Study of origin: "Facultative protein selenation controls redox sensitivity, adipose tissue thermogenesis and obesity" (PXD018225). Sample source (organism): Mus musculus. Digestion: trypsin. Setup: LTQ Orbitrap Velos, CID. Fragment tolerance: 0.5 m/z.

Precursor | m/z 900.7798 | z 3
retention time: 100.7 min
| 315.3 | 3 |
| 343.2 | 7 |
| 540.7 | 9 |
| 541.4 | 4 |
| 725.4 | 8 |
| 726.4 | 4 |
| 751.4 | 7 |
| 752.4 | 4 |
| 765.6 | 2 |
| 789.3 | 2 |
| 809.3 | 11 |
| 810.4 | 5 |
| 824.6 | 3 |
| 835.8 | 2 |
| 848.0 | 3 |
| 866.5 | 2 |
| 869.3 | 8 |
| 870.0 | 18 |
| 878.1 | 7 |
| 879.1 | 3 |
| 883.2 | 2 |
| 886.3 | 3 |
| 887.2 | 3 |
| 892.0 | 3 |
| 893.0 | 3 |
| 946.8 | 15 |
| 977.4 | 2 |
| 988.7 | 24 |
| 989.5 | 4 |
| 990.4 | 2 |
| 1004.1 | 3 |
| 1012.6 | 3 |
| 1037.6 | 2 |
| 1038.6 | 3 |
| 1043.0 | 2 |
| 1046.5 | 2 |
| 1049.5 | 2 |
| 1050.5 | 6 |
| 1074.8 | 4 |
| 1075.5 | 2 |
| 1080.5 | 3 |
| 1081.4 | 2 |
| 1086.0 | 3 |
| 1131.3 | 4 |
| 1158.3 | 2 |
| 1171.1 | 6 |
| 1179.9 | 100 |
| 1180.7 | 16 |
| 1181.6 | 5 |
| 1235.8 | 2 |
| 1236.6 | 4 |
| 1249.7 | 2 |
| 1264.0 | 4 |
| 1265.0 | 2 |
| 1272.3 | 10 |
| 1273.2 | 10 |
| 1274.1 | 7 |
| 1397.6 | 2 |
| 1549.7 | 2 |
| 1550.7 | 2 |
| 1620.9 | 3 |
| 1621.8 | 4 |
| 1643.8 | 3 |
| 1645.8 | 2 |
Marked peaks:
809.3: y6
1080.5: y8 +RD
540.7: y8²⁺
988.7: y16²⁺
1179.9: y20²⁺
343.2: b1 +(+229.16)-L
725.4: b5
824.6: b6 +V
1620.9: b13
946.8: b15²⁺ +RD
315.3: a1
726.4: b5 iso1
810.4: y6 iso1
1081.4: y8 iso1
Match: (+229.16)-LPIGDVATQYFADRDMFC(+125.05)AGR
Probability correct: 99%
Modifications: a TMT 6/10/11-plex tag on the N-terminus and N-ethylmaleimide on C18
Chemical formula: C117[13C]4H183N30[15N]O35S2
Matched intensity: 49%
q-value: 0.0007
Order not fixed by the main ion series: P2-D5, A7-D13, R14-D15, M16-R21